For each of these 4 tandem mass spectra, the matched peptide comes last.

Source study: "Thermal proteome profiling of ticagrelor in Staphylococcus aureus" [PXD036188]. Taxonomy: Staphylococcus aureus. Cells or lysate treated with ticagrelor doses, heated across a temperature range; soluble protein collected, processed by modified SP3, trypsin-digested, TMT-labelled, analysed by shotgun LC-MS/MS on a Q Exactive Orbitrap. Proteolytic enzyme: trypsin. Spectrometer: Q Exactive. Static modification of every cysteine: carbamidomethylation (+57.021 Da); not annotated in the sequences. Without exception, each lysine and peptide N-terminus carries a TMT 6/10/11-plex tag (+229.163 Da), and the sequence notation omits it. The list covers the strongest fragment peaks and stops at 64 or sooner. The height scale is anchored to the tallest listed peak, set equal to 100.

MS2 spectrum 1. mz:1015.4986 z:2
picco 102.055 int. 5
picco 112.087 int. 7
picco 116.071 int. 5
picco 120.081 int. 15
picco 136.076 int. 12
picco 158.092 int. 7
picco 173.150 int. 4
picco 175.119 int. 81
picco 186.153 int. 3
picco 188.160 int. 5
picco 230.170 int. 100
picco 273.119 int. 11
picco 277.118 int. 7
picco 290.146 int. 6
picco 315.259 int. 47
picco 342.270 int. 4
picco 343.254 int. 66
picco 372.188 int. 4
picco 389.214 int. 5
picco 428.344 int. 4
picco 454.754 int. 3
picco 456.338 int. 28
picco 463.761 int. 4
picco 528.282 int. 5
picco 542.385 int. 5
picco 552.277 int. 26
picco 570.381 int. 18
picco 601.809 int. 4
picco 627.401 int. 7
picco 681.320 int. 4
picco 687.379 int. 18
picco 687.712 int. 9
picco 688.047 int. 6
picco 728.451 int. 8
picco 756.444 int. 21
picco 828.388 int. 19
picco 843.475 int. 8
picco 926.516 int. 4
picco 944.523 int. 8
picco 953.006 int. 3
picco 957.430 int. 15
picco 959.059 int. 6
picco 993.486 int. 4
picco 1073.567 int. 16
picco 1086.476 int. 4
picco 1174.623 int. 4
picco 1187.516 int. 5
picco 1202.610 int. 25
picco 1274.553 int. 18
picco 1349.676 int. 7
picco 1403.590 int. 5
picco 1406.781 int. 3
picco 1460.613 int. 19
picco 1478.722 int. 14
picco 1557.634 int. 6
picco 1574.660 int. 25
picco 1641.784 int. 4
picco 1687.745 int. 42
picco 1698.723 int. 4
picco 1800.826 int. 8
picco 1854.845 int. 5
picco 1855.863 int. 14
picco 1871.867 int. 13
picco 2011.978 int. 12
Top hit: ILNGESTEEFEYVDR [very high]
Assignments:
picco 102.055 int. 5 = immonium E
picco 112.087 int. 7 = immonium R-NH3
picco 116.071 int. 5 = ?
picco 120.081 int. 15 = immonium F
picco 136.076 int. 12 = immonium Y
picco 158.092 int. 7 = y1-NH3
picco 173.150 int. 4 = ?
picco 175.119 int. 81 = y1
picco 186.153 int. 3 = ?
picco 188.160 int. 5 = ?
picco 230.170 int. 100 = tag ion
picco 273.119 int. 11 = y2-NH3
picco 277.118 int. 7 = internal EF
picco 290.146 int. 6 = y2
picco 315.259 int. 47 = a1
picco 342.270 int. 4 = ?
picco 343.254 int. 66 = b1
picco 372.188 int. 4 = y3-NH3
picco 389.214 int. 5 = y3
picco 428.344 int. 4 = a2
picco 454.754 int. 3 = ?
picco 456.338 int. 28 = b2
picco 463.761 int. 4 = ?
picco 528.282 int. 5 = ?
picco 542.385 int. 5 = a3
picco 552.277 int. 26 = y4
picco 570.381 int. 18 = b3
picco 601.809 int. 4 = ?
picco 627.401 int. 7 = b4
picco 681.320 int. 4 = y5
picco 687.379 int. 18 = ?
picco 687.712 int. 9 = ?
picco 688.047 int. 6 = ?
picco 728.451 int. 8 = a5
picco 756.444 int. 21 = b5
picco 828.388 int. 19 = y6
picco 843.475 int. 8 = b6
picco 926.516 int. 4 = b7-H2O
picco 944.523 int. 8 = b7
picco 953.006 int. 3 = ?
picco 957.430 int. 15 = y7
picco 959.059 int. 6 = ?
picco 993.486 int. 4 = ?
picco 1073.567 int. 16 = b8
picco 1086.476 int. 4 = y8
picco 1174.623 int. 4 = ?
picco 1187.516 int. 5 = y9
picco 1202.610 int. 25 = b9
picco 1274.553 int. 18 = y10
picco 1349.676 int. 7 = b10
picco 1403.590 int. 5 = y11
picco 1406.781 int. 3 = ?
picco 1460.613 int. 19 = y12
picco 1478.722 int. 14 = b11
picco 1557.634 int. 6 = y13-NH3
picco 1574.660 int. 25 = y13
picco 1641.784 int. 4 = b12
picco 1687.745 int. 42 = y14
picco 1698.723 int. 4 = ?
picco 1800.826 int. 8 = ?
picco 1854.845 int. 5 = ?
picco 1855.863 int. 14 = b14
picco 1871.867 int. 13 = ?
picco 2011.978 int. 12 = ?

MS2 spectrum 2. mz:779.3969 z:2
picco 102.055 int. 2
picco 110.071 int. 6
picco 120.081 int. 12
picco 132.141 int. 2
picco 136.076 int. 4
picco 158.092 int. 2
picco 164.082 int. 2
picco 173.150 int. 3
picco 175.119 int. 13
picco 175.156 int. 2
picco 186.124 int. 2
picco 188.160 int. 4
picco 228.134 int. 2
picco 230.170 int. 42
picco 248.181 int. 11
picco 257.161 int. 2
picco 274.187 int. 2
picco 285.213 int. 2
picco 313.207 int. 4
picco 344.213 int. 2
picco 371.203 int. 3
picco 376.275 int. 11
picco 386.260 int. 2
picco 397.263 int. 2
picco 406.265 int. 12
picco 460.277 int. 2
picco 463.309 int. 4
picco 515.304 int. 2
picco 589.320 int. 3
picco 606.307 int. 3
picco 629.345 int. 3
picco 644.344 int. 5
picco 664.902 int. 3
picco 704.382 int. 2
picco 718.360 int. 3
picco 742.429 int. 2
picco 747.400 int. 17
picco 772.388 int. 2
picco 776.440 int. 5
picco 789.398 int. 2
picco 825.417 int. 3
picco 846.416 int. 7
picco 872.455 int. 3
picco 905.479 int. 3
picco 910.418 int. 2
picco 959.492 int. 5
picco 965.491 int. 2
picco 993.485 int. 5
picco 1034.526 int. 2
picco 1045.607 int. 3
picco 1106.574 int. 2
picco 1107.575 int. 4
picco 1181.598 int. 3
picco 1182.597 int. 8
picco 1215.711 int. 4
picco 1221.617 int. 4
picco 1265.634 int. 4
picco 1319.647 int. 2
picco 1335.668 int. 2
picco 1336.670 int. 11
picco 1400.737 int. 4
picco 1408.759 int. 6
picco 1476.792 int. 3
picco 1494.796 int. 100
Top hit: M[Oxidation]FEEAGFINVR [high]
Assignments:
picco 102.055 int. 2 = immonium E
picco 110.071 int. 6 = ?
picco 120.081 int. 12 = immonium F
picco 132.141 int. 2 = ?
picco 136.076 int. 4 = ?
picco 158.092 int. 2 = y1-NH3
picco 164.082 int. 2 = ?
picco 173.150 int. 3 = ?
picco 175.119 int. 13 = y1
picco 175.156 int. 2 = ?
picco 186.124 int. 2 = ?
picco 188.160 int. 4 = ?
picco 228.134 int. 2 = ?
picco 230.170 int. 42 = tag ion
picco 248.181 int. 11 = ?
picco 257.161 int. 2 = y2-NH3
picco 274.187 int. 2 = y2
picco 285.213 int. 2 = ?
picco 313.207 int. 4 = ?
picco 344.213 int. 2 = ?
picco 371.203 int. 3 = y3-NH3
picco 376.275 int. 11 = ?
picco 386.260 int. 2 = ?
picco 397.263 int. 2 = ?
picco 406.265 int. 12 = ?
picco 460.277 int. 2 = b2-CH4SO
picco 463.309 int. 4 = ?
picco 515.304 int. 2 = ?
picco 589.320 int. 3 = b3-CH4SO
picco 606.307 int. 3 = ?
picco 629.345 int. 3 = ?
picco 644.344 int. 5 = ?
picco 664.902 int. 3 = ?
picco 704.382 int. 2 = ?
picco 718.360 int. 3 = b4-CH4SO
picco 742.429 int. 2 = ?
picco 747.400 int. 17 = precursor-CH4SO++
picco 772.388 int. 2 = ?
picco 776.440 int. 5 = y7
picco 789.398 int. 2 = b5-CH4SO
picco 825.417 int. 3 = ?
picco 846.416 int. 7 = b6-CH4SO
picco 872.455 int. 3 = ?
picco 905.479 int. 3 = y8
picco 910.418 int. 2 = b6
picco 959.492 int. 5 = ?
picco 965.491 int. 2 = ?
picco 993.485 int. 5 = b7-CH4SO
picco 1034.526 int. 2 = y9
picco 1045.607 int. 3 = ?
picco 1106.574 int. 2 = b8-CH4SO
picco 1107.575 int. 4 = ?
picco 1181.598 int. 3 = y10
picco 1182.597 int. 8 = ?
picco 1215.711 int. 4 = ?
picco 1221.617 int. 4 = ?
picco 1265.634 int. 4 = ?
picco 1319.647 int. 2 = ?
picco 1335.668 int. 2 = ?
picco 1336.670 int. 11 = ?
picco 1400.737 int. 4 = ?
picco 1408.759 int. 6 = ?
picco 1476.792 int. 3 = ?
picco 1494.796 int. 100 = ?

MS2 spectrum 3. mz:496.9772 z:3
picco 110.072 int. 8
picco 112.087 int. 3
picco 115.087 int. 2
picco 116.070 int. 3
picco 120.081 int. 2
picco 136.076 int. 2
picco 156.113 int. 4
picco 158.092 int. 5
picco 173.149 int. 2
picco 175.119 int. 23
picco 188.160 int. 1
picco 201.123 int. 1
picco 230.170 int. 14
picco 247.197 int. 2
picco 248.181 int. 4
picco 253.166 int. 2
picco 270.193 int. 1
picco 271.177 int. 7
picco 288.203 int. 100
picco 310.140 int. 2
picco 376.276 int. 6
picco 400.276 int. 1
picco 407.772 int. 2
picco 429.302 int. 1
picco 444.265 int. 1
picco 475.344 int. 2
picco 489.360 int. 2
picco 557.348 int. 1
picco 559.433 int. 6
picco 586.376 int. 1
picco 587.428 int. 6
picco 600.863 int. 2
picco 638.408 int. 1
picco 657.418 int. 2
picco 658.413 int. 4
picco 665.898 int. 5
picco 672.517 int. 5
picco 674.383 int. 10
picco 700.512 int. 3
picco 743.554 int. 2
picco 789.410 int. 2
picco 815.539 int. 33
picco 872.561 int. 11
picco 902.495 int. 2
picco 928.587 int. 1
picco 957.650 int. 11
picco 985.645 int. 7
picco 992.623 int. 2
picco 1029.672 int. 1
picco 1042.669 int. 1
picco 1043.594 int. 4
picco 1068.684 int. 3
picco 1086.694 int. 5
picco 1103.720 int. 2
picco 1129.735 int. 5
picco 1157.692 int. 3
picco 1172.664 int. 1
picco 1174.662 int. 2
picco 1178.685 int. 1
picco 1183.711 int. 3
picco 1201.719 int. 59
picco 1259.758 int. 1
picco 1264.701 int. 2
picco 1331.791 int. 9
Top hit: KIDGITDLR [very high]
Assignments:
picco 110.072 int. 8 = ?
picco 112.087 int. 3 = immonium R-NH3
picco 115.087 int. 2 = ?
picco 116.070 int. 3 = ?
picco 120.081 int. 2 = ?
picco 136.076 int. 2 = ?
picco 156.113 int. 4 = ?
picco 158.092 int. 5 = y1-NH3
picco 173.149 int. 2 = ?
picco 175.119 int. 23 = y1
picco 188.160 int. 1 = ?
picco 201.123 int. 1 = ?
picco 230.170 int. 14 = tag ion
picco 247.197 int. 2 = ?
picco 248.181 int. 4 = ?
picco 253.166 int. 2 = ?
picco 270.193 int. 1 = y2-H2O
picco 271.177 int. 7 = y2-NH3
picco 288.203 int. 100 = y2
picco 310.140 int. 2 = ?
picco 376.276 int. 6 = ?
picco 400.276 int. 1 = ?
picco 407.772 int. 2 = ?
picco 429.302 int. 1 = ?
picco 444.265 int. 1 = ?
picco 475.344 int. 2 = ?
picco 489.360 int. 2 = ?
picco 557.348 int. 1 = ?
picco 559.433 int. 6 = a1
picco 586.376 int. 1 = ?
picco 587.428 int. 6 = b1
picco 600.863 int. 2 = ?
picco 638.408 int. 1 = ?
picco 657.418 int. 2 = ?
picco 658.413 int. 4 = ?
picco 665.898 int. 5 = ?
picco 672.517 int. 5 = a2
picco 674.383 int. 10 = y6
picco 700.512 int. 3 = b2
picco 743.554 int. 2 = ?
picco 789.410 int. 2 = y7
picco 815.539 int. 33 = b3
picco 872.561 int. 11 = b4
picco 902.495 int. 2 = y8
picco 928.587 int. 1 = ?
picco 957.650 int. 11 = a5
picco 985.645 int. 7 = b5
picco 992.623 int. 2 = ?
picco 1029.672 int. 1 = ?
picco 1042.669 int. 1 = ?
picco 1043.594 int. 4 = ?
picco 1068.684 int. 3 = b6-H2O
picco 1086.694 int. 5 = b6
picco 1103.720 int. 2 = ?
picco 1129.735 int. 5 = ?
picco 1157.692 int. 3 = ?
picco 1172.664 int. 1 = ?
picco 1174.662 int. 2 = ?
picco 1178.685 int. 1 = ?
picco 1183.711 int. 3 = b7-H2O
picco 1201.719 int. 59 = b7
picco 1259.758 int. 1 = ?
picco 1264.701 int. 2 = ?
picco 1331.791 int. 9 = ?

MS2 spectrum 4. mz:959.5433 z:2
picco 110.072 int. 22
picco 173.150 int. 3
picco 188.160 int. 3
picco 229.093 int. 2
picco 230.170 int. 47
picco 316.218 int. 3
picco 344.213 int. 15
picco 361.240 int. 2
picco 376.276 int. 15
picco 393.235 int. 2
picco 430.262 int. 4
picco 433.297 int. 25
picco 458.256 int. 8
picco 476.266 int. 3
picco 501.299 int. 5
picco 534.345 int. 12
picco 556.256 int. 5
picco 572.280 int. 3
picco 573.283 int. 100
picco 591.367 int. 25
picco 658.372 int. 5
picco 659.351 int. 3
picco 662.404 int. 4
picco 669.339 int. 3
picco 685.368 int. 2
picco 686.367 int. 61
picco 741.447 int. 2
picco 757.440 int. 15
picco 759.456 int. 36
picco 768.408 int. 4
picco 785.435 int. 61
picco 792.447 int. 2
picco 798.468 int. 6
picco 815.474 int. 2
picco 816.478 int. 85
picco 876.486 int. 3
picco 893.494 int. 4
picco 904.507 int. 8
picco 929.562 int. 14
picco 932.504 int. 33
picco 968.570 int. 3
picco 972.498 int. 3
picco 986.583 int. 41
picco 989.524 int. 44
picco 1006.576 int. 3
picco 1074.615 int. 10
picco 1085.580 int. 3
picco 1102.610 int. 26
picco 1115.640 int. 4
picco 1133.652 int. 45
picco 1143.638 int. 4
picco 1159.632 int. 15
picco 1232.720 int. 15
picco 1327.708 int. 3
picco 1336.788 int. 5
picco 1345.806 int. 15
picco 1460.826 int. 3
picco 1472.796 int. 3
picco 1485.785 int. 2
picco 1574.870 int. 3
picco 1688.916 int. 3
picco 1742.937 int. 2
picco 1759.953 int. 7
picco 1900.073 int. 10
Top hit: NNDLVFGIGPAGTGK [very high]
Assignments:
picco 110.072 int. 22 = ?
picco 173.150 int. 3 = ?
picco 188.160 int. 3 = ?
picco 229.093 int. 2 = ?
picco 230.170 int. 47 = tag ion
picco 316.218 int. 3 = a1
picco 344.213 int. 15 = b1
picco 361.240 int. 2 = ?
picco 376.276 int. 15 = y1
picco 393.235 int. 2 = ?
picco 430.262 int. 4 = a2
picco 433.297 int. 25 = y2
picco 458.256 int. 8 = b2
picco 476.266 int. 3 = ?
picco 501.299 int. 5 = ?
picco 534.345 int. 12 = y3
picco 556.256 int. 5 = b3-NH3
picco 572.280 int. 3 = ?
picco 573.283 int. 100 = b3
picco 591.367 int. 25 = y4
picco 658.372 int. 5 = a4
picco 659.351 int. 3 = ?
picco 662.404 int. 4 = y5
picco 669.339 int. 3 = b4-NH3
picco 685.368 int. 2 = ?
picco 686.367 int. 61 = b4
picco 741.447 int. 2 = y6-H2O
picco 757.440 int. 15 = a5
picco 759.456 int. 36 = y6
picco 768.408 int. 4 = b5-NH3
picco 785.435 int. 61 = b5
picco 792.447 int. 2 = ?
picco 798.468 int. 6 = y7-H2O
picco 815.474 int. 2 = ?
picco 816.478 int. 85 = y7
picco 876.486 int. 3 = ?
picco 893.494 int. 4 = ?
picco 904.507 int. 8 = a6
picco 929.562 int. 14 = y8
picco 932.504 int. 33 = b6
picco 968.570 int. 3 = y9-H2O
picco 972.498 int. 3 = b7-NH3
picco 986.583 int. 41 = y9
picco 989.524 int. 44 = b7
picco 1006.576 int. 3 = ?
picco 1074.615 int. 10 = a8
picco 1085.580 int. 3 = b8-NH3
picco 1102.610 int. 26 = b8
picco 1115.640 int. 4 = y10-H2O
picco 1133.652 int. 45 = y10
picco 1143.638 int. 4 = ?
picco 1159.632 int. 15 = b9
picco 1232.720 int. 15 = y11
picco 1327.708 int. 3 = ?
picco 1336.788 int. 5 = ?
picco 1345.806 int. 15 = y12
picco 1460.826 int. 3 = y13
picco 1472.796 int. 3 = ?
picco 1485.785 int. 2 = b13
picco 1574.870 int. 3 = y14
picco 1688.916 int. 3 = ?
picco 1742.937 int. 2 = ?
picco 1759.953 int. 7 = ?
picco 1900.073 int. 10 = ?